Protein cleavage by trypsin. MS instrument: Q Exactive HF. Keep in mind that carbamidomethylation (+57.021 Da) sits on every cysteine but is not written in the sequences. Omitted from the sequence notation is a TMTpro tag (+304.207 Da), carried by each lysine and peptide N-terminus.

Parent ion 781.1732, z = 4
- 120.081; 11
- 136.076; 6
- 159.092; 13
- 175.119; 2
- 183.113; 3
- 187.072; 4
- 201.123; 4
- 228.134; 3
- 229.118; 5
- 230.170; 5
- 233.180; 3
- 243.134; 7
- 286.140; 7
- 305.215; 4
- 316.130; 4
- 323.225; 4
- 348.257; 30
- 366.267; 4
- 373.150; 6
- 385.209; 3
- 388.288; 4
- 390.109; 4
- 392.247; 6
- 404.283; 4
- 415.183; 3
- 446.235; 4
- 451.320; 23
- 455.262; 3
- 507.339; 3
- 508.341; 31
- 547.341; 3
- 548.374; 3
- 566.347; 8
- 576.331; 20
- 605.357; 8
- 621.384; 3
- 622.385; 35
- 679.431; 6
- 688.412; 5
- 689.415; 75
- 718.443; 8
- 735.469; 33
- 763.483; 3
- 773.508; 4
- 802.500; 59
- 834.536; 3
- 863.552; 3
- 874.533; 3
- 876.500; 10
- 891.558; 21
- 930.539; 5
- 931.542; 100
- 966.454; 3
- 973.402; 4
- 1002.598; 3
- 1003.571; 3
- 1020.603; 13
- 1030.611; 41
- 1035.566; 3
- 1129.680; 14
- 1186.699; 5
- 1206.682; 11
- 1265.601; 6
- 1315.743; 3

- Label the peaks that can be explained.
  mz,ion
451.320,y1 +K
508.341,y2 +G
622.385,y3 +N
735.469,y4 +L
834.536,y5 +V
891.558,y6 +G
1020.603,y7 +E
1206.682,y8 +W
404.283,b1 +V
576.331,b3 +GD
689.415,b4 +I
802.500,b5 +I
931.542,b6 +E
1030.611,b7 +V
1129.680,b8 +V
1186.699,b9 +G
1315.743,b10 +E
605.357,y3-NH3
718.443,y4-NH3
874.533,y6-NH3
1002.598,y7-H2O
1003.571,y7-NH3
187.072,int(GE)
201.123,int(DI-CO)
228.134,int(LN)
229.118,int(DI)
243.134,int(IE)
286.140,int(GDI)
316.130,int(WE)
373.150,int(EGW)
385.209,int(EVVG)
415.183,int(GEVE)
159.092,imm W
305.215,tag ion

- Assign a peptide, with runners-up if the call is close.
  VGDIIEVVGEVEEGWWEGVLNGK
Estimated confidence: very strong, 99%

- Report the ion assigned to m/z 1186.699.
  m/z 1186.699: b9, the first 9 residues (VGDIIEVVG), charge 1+.

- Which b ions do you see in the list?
  b1, b3, b4, b5, b6, b7, b8, b9 and b10.

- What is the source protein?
  SH3 domain-containing kinase-binding protein 1 (Sh3kbp1, Q925Q9), residues 121 to 143.

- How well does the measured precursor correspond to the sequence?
  Error +0.3 ppm vs. calculated m/z 781.1730.